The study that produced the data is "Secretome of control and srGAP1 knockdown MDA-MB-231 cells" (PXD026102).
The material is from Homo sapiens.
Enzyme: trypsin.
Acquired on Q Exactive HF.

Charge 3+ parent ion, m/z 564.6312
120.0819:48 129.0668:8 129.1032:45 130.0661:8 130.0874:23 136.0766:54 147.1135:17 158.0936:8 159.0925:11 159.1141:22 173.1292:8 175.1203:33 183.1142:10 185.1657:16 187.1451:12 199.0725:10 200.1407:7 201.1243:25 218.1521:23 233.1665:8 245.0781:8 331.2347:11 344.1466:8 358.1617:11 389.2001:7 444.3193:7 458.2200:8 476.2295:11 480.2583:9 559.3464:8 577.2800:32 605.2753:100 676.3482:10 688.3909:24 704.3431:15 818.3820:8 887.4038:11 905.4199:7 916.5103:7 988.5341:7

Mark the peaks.
- y1, 147.1135
- y2, 218.1521
- y3, 331.2347
- y4, 444.3193
- y5, 559.3464
- y6, 688.3909
- y10, 988.5341
- b3, 389.2001
- b4, 476.2295
- b5, 605.2753
- b6, 704.3431
- b8, 818.3820
- b9, 905.4199
- y1-H2O, 129.1032
- y1-NH3, 130.0874
- y2-H2O, 200.1407
- y2-NH3, 201.1243
- b4-H2O, 458.2200
- b9-H2O, 887.4038
- a5, 577.2800
- a6, 676.3482
- int. ED, 245.0781
- int. VED, 344.1466
- int. EDL, 358.1617

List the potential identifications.
RTMSEVGGSVEDLIAK
Match probability: 0.99

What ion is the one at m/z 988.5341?
The ion at m/z 988.5341 is y10, corresponding to the last 10 residues (GGSVEDLIAK), charge 1+.

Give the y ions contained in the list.
y1, y2, y3, y4, y5, y6 and y10.